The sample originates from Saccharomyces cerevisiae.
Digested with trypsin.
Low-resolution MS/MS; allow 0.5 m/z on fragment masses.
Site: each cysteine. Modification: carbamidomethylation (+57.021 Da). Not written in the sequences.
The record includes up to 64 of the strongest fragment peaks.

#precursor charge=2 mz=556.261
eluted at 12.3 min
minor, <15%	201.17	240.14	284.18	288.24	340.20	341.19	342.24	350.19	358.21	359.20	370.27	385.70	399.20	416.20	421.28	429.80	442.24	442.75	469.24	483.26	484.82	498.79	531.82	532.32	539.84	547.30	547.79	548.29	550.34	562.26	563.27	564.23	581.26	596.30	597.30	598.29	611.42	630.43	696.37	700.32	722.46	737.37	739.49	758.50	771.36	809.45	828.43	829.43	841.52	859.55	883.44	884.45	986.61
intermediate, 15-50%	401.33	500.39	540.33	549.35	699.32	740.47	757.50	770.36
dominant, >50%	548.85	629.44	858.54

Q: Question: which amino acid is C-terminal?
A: That is glutamine (Q).

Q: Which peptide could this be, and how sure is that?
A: DLLAHYDHQ
Est. probability: 99%
Next best: none close

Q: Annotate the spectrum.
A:
201.17  a2+
284.18  y2+
342.24  b3+
350.19  y5++
385.70  y6++
399.20  y3+
442.24  y7++
498.79  y8++
532.32  b5-H2O+
547.30  p-H2O++
550.34  b5+
562.26  y4+
699.32  y5+
700.32  y5+ iso1
770.36  y6+
771.36  y6+ iso1
828.43  b7+
883.44  y7+
884.45  y7+ iso1

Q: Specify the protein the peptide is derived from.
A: Iron transport multicopper oxidase FET5 (FET5, P43561), residues 335 to 343.